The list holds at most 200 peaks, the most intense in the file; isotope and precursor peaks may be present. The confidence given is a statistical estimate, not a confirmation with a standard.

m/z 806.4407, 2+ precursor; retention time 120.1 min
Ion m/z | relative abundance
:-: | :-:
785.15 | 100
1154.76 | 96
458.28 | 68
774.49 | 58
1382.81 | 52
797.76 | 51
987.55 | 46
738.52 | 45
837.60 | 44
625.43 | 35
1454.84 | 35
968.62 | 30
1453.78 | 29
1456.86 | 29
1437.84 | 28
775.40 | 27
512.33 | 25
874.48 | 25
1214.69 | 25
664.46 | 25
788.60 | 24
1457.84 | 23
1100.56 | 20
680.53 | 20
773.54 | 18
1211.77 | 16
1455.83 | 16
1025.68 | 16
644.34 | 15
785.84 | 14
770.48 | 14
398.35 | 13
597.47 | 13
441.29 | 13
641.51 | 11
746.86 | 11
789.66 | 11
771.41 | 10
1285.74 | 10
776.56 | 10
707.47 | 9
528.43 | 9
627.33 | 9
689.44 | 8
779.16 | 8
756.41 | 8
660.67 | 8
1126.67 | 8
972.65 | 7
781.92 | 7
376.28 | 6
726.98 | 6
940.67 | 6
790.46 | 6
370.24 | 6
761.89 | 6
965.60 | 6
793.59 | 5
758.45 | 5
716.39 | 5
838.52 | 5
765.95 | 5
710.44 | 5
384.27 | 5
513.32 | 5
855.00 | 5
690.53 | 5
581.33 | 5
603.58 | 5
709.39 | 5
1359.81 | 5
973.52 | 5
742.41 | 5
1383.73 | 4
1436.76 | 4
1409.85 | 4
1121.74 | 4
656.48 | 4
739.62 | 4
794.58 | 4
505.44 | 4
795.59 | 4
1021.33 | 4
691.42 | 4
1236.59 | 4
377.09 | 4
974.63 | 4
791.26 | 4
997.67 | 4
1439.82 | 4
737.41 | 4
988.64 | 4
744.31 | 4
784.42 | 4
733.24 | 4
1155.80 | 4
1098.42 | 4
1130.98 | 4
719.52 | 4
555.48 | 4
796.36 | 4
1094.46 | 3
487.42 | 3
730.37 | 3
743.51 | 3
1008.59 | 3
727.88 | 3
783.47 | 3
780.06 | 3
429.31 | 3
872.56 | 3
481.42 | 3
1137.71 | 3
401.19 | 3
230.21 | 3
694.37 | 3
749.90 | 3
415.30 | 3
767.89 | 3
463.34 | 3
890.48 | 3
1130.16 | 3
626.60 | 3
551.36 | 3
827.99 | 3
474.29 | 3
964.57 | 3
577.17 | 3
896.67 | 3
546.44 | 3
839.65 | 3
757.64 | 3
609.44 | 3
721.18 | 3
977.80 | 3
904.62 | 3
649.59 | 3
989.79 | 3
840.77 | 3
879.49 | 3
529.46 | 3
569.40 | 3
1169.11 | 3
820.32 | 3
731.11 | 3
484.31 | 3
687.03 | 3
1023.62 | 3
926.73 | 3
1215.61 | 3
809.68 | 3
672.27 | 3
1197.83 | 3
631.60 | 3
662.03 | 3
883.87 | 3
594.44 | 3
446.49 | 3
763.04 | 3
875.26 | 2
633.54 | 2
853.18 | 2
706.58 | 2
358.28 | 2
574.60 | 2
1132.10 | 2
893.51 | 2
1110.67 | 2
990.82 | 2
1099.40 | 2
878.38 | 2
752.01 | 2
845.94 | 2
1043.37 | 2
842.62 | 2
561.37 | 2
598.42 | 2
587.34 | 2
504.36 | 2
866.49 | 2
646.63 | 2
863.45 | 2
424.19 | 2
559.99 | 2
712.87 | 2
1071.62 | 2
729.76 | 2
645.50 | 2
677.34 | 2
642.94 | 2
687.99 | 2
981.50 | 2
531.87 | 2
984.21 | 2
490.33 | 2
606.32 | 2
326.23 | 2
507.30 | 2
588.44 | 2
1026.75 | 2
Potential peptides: {"[TMT6plex]-PANILVMGEGPER": "99%"}
Calculated monoisotopic mass: 1610.8653 Da
Precursor error: +0.9 ppm
Share of listed intensity explained: 42%
Backbone bonds with an ion: 11 of 12
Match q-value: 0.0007
Residues the ladder does not order: P11-E12
Fragment assignments:
401.19,y3
458.28,y4
587.34,y5
644.34,y6
775.40,y7
874.48,y8
987.55,y9
1100.56,y10
1214.69,y11
1285.74,y12
398.35,b2
512.33,b3
625.43,b4
738.52,b5
837.60,b6
968.62,b7
1025.68,b8
1154.76,b9
1211.77,b10
1437.84,b12
384.27,y3-NH3
441.29,y4-NH3
627.33,y6-NH3
1008.59,b8-NH3
1137.71,b9-NH3
597.47,a4
797.76,parent-H2O^2
513.32,b3+i
626.60,b4+i
645.50,y6+i
739.62,b5+i
776.56,y7+i
838.52,b6+i
988.64,y9+i
1026.75,b8+i
1155.80,b9+i
1215.61,y11+i

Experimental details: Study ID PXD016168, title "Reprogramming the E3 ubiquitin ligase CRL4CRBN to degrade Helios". Source organism: Homo sapiens. Recorded for this sample: run type: fraction series; strain: Jurkat; material: cells; health: T-cell acute lymphoblastic leukemia cell line; time: 4 hours; tmt channels: vehicle (DMSO) x3, ALV1 1 µM, ALV2 1 µM; fraction: 13. Cleaved with trypsin. The instrument was Orbitrap Fusion Lumos, and the fragmentation method was CID. Fragment m/z values are accurate only to about 0.5.